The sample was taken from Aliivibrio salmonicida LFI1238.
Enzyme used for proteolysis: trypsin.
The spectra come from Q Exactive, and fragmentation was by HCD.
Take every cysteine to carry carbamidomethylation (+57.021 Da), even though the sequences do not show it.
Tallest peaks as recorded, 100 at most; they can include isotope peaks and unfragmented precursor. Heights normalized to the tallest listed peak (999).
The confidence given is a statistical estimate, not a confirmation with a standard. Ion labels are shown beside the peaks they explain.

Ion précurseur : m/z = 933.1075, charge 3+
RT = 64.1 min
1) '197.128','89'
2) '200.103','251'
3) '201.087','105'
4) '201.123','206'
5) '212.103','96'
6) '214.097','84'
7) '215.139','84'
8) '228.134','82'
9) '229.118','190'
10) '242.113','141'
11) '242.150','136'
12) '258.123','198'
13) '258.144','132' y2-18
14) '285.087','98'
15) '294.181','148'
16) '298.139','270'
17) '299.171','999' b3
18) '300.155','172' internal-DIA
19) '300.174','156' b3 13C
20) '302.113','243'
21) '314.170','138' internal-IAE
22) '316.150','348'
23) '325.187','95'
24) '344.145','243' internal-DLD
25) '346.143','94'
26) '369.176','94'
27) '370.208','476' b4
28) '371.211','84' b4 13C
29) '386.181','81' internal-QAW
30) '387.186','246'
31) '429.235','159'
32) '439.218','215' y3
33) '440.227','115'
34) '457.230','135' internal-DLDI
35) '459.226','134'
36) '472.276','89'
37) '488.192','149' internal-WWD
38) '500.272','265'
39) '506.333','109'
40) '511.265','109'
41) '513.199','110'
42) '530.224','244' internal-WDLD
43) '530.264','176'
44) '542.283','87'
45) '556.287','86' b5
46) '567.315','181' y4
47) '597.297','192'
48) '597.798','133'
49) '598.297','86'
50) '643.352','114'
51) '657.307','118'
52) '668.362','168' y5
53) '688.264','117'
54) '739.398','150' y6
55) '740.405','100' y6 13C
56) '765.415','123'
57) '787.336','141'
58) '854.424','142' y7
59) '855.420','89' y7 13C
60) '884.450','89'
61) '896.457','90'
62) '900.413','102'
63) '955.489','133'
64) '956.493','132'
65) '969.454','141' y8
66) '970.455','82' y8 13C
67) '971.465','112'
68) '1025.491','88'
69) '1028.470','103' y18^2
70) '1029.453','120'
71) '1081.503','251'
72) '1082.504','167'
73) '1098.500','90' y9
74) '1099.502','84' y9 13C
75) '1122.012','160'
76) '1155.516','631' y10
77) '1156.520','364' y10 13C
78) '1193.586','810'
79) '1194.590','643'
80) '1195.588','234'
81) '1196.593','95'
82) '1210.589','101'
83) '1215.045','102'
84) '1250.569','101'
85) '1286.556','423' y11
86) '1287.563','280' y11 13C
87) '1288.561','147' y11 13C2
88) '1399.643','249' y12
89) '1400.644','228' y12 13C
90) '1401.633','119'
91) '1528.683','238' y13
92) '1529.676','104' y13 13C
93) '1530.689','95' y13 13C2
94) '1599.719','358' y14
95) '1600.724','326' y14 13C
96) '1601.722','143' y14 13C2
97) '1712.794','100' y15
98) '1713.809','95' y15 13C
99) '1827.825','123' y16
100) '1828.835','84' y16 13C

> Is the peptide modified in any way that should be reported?
Modifications to report: none.

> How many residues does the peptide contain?
The peptide has 24 residues.

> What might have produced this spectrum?
GIQAWWDLDIAELMGEDDATKYEK, probability 0.99